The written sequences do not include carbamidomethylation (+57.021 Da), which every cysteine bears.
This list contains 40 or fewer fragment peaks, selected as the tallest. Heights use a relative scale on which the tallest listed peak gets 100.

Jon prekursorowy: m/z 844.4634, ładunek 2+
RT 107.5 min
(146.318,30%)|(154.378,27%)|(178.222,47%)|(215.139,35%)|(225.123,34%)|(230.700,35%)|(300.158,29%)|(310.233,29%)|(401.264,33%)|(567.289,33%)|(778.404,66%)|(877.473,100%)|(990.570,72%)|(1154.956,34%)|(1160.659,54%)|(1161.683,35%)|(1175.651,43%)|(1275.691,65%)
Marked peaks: [(215.139, "a2+"), (225.123, "b2-H2O+"), (300.158, "b3+"), (778.404, "y7+"), (877.473, "y8+"), (990.570, "y9+"), (1160.659, "y11+"), (1275.691, "y12+")]
Candidate: ELGIDGLIVTNTTVSR [0.90]
Molecular formula: C72H126N20O26 | Calculated mass: 1686.9152 Da | Precursor mass error: -1.8 ppm | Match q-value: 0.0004 | From protein: Dihydroorotate dehydrogenase (quinone), mitochondrial (DHODH, Q02127) | Organism: Homo sapiens | Precursor neutral mass: 1686.912 Da

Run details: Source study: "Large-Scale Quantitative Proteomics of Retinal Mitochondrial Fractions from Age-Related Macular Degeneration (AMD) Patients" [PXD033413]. In terms of species, the sample is from Homo sapiens. Experimental condition: material: retinal pigment epithelium, organelle-enriched fraction; clinical group: early AMD (Minnesota Grading System stage 2). Enzymatic digestion was performed using trypsin. Tandem mass spectra were obtained on Orbitrap Fusion Lumos.